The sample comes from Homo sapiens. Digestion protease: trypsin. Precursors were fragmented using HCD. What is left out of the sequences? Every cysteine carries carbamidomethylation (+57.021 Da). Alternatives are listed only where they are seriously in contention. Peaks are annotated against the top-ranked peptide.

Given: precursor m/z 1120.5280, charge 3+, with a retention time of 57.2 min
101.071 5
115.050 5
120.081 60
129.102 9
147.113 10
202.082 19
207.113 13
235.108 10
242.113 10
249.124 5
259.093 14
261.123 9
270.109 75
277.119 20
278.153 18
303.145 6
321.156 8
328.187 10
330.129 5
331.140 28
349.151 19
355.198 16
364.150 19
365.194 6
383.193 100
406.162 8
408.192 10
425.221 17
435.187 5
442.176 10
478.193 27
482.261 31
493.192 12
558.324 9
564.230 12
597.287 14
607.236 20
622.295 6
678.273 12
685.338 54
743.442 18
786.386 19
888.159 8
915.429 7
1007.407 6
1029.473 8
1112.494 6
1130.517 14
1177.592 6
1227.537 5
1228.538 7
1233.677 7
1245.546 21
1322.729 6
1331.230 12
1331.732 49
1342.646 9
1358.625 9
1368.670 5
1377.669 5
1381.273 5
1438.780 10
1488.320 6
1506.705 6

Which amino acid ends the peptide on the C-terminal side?
Lysine, symbol K.

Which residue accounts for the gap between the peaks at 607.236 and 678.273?
Gap: 71.037 | Match: alanine (A) | Residue mass: 71.037

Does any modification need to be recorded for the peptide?
Yes, carbamylation on the N-terminus.

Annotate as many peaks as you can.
{"147.113": "y1 +K", "278.153": "y2 +M", "425.221": "y3 +F", "685.338": "y5 +PY", "786.386": "y6 +T", "915.429": "y7 +E", "1029.473": "y8 +N", "1130.517": "y9 +T", "1245.546": "y10 +D", "1358.625": "y11 +L", "115.050": "b1 +(+43.01)-A", "202.082": "b2 +S", "349.151": "b3 +F", "478.193": "b4 +E", "607.236": "b5 +E", "678.273": "b6 +A", "1007.407": "b9 +SNQ", "129.102": "y1-H2O", "408.192": "y3-NH3", "1227.537": "y10-H2O", "331.140": "b3-H2O", "321.156": "a3", "207.113": "int. SF-CO", "235.108": "int. SF", "249.124": "int. FE-CO", "259.093": "int. EE", "261.123": "int. PY", "277.119": "int. FE", "330.129": "int. EEA", "364.150": "int. SFE", "365.194": "int. INH", "406.162": "int. FEE", "493.192": "int. SFEE", "101.071": "imm(Q)", "120.081": "imm(F)", "1228.538": "y10-H2O iso1"}

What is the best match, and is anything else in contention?
1. (+43.01)-ASFEEASNQLINHIEQFLDTNETPYFMK, 99%

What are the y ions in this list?
y1, y2, y3, y5, y6, y7, y8, y9, y10 and y11.